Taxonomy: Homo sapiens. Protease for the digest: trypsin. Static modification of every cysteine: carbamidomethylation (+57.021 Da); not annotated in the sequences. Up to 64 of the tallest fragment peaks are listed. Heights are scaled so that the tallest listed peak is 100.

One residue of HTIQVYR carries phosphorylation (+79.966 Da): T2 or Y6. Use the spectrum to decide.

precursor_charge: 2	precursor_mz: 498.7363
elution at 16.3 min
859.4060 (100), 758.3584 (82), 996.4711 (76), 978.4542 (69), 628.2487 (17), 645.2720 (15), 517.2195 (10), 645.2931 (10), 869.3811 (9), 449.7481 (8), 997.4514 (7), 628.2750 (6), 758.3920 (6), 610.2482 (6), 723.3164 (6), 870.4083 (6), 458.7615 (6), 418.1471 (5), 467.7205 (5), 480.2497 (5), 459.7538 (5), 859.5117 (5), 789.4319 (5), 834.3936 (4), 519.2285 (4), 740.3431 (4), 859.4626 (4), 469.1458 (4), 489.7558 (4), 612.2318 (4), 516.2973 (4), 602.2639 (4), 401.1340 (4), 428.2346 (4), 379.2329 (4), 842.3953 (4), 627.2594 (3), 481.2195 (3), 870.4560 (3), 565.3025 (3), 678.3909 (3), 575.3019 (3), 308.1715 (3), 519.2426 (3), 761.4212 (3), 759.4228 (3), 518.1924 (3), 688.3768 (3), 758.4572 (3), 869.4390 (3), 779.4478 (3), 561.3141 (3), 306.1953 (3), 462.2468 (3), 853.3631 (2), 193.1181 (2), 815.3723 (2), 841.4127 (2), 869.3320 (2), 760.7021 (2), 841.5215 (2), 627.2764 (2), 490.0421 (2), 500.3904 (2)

Y6 is the modified position, so the peptide reads HTIQVY(ph)R. Evidence: y_3 at 517.2195, y_4 at 645.2720 and y_5 at 758.3584. Fits Y6. Does not fit T2.

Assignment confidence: confident, 99%
Fragment annotation: y_2 (418.1471), p-H3PO4(2+) (449.7481), b_4-H2O (462.2468), b_4 (480.2497), y_3 (517.2195), b_5-H2O (561.3141), y_4-H2O (627.2594), y_4-NH3 (628.2487), y_4 (645.2720), y_5 (758.3584), y_6 (859.4060)